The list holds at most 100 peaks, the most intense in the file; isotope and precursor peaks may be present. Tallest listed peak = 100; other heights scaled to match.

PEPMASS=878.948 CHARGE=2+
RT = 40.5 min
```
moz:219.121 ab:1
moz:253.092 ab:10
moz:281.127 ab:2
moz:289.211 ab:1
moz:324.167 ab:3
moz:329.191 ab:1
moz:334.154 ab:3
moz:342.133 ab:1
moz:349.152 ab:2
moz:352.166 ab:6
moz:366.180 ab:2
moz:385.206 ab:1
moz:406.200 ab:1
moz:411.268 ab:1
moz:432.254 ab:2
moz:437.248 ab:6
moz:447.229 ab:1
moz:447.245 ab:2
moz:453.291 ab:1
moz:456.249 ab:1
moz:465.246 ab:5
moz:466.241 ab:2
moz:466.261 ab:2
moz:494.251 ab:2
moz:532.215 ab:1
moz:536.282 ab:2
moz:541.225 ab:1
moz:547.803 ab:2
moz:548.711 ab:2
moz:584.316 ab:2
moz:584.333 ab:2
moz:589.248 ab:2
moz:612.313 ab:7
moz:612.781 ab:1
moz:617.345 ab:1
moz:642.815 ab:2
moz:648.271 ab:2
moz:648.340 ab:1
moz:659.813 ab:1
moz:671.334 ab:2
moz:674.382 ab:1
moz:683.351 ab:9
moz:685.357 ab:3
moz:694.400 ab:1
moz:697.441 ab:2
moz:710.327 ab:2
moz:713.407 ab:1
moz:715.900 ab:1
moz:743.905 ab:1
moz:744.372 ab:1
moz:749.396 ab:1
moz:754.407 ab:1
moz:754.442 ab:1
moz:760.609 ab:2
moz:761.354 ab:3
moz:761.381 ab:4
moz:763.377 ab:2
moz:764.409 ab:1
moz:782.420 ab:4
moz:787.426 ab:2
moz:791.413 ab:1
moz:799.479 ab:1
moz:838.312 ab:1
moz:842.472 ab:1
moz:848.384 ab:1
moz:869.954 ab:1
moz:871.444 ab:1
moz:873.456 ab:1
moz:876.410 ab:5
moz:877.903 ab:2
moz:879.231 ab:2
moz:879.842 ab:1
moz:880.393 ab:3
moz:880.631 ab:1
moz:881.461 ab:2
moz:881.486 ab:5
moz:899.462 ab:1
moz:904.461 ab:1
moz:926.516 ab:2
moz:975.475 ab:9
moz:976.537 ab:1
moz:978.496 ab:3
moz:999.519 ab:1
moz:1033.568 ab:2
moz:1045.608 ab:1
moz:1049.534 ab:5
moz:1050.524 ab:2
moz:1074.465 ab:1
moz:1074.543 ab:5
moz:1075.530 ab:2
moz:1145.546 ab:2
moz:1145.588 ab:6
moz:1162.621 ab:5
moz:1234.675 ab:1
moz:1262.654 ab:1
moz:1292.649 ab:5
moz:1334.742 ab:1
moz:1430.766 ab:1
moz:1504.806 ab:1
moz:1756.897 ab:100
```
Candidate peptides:
1. HDVLFAVVDAEESGLR (confident)
Modifications: none; Elemental formula: C77H121N21O26; Protein: Aminopeptidase (CCNA_02588, A0A0H3CB14); Residues: 151-166
Peak labels:
| m/z | ion |
|---|---|
| 432.254 | y4 |
| 761.381 | y7 +AEE |
| 876.410 | y8 +D |
| 975.475 | y9 +V |
| 1074.543 | y10 +V |
| 1145.588 | y11 +A |
| 1292.649 | y12 +F |
| 1504.806 | y14 +VL |
| 253.092 | b2 +HD |
| 352.166 | b3 +V |
| 465.246 | b4 +L |
| 612.313 | b5 +F |
| 683.351 | b6 +A |
| 782.420 | b7 +V |
| 881.486 | b8 +V |
| 743.905 | y14-H2O++ |
| 334.154 | b3-H2O |
| 447.229 | b4-H2O |
| 764.409 | b7-H2O |
| 978.496 | b9-H2O |
| 1049.534 | b10-H2O |
| 324.167 | a3 |
| 437.248 | a4 |
| 584.316 | a5 |
| 869.954 | precursor-H2O++ |
| 1756.897 | precursor |
| 385.206 | internal AVVD |

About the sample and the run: The sample originates from Caulobacter vibrioides NA1000. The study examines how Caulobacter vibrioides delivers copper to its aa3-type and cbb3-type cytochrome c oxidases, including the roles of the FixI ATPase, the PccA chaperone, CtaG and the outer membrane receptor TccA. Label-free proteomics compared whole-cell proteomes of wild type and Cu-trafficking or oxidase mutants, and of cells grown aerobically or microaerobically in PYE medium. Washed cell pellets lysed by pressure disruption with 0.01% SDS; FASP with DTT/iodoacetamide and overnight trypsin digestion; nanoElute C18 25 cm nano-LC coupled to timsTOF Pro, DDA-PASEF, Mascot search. Sample details: strain: NA1000; material: whole cells. Enzymatic digestion was performed using trypsin. The spectra were recorded on timsTOF Pro.